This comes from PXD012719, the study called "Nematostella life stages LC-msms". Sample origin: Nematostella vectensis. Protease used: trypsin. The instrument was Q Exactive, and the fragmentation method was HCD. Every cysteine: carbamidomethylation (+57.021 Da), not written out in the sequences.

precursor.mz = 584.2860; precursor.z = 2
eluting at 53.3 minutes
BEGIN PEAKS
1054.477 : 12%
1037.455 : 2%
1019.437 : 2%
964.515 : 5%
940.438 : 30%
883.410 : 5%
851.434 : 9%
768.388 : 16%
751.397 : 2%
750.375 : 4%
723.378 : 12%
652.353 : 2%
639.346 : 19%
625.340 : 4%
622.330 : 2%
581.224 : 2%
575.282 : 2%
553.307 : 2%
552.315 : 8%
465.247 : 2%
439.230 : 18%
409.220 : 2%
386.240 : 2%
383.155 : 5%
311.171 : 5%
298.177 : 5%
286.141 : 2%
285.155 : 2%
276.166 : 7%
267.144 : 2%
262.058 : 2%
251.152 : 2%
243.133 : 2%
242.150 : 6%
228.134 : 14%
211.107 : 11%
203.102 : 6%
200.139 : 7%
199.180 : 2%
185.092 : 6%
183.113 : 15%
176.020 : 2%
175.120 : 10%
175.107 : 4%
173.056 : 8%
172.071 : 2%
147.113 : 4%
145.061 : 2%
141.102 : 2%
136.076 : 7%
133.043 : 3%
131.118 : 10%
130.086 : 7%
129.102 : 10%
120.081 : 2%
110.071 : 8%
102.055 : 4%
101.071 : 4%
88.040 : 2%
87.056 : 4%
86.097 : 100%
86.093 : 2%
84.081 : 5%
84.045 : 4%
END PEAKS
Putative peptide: LNGDESIYTR
Probability: 0.99
Molecular formula: C49H78N14O19
Theoretical neutral mass: 1166.5568 Da
Precursor error: +0.6 ppm
Share of listed intensity explained: 67%
Backbone bonds with an ion: 9 of 9
Source protein: Protein DD3-3 (NEMVEDRAFT_v1g237252, A7SGR6)
Stretches of unproven order: none
Assignments:
84.045 immonium E-H2O
86.097 immonium L/I
87.056 immonium N
88.040 immonium D
102.055 immonium E
136.076 immonium Y
145.061 internal GD-CO
172.071 internal NG
173.056 internal GD
175.120 y1
200.139 a2
211.107 b2-NH3
228.134 b2
267.144 b3-H2O
276.166 y2
285.155 b3
311.171 y5-H2O++
383.155 b4-NH3
439.230 y3
552.315 y4
575.282 parent-H2O++
639.346 y5
750.375 y6-H2O
768.388 y6
883.410 y7
940.438 y8
1037.455 y9-NH3
1054.477 y9